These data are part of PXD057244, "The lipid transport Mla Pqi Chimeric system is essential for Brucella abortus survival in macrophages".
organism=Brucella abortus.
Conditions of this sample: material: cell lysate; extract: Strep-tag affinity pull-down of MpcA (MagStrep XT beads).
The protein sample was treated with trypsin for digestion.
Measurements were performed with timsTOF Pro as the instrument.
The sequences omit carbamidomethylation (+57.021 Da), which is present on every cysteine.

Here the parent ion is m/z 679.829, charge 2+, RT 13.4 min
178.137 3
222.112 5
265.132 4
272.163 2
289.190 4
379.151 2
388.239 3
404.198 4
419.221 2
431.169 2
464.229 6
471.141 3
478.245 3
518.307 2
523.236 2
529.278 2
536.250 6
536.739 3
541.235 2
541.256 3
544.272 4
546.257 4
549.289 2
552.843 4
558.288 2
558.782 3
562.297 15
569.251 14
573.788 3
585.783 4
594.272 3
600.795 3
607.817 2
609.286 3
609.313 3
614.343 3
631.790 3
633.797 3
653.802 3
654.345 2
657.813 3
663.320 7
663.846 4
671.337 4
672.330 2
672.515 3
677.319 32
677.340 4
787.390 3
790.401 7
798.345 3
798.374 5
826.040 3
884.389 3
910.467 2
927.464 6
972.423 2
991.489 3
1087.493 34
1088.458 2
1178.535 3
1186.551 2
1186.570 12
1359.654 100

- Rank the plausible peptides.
  TAVCHLN[+0.9840]SSGGVR
Reliability: secure

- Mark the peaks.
  272.163 b3 | 464.229 y9++ | 541.256 a5 | 562.297 y6 | 569.251 b5 | 677.319 y7 | 790.401 y8 | 884.389 b8 | 927.464 y9 | 1087.493 y10 | 1186.570 y11

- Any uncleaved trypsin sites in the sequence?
  Missed cleavages: none.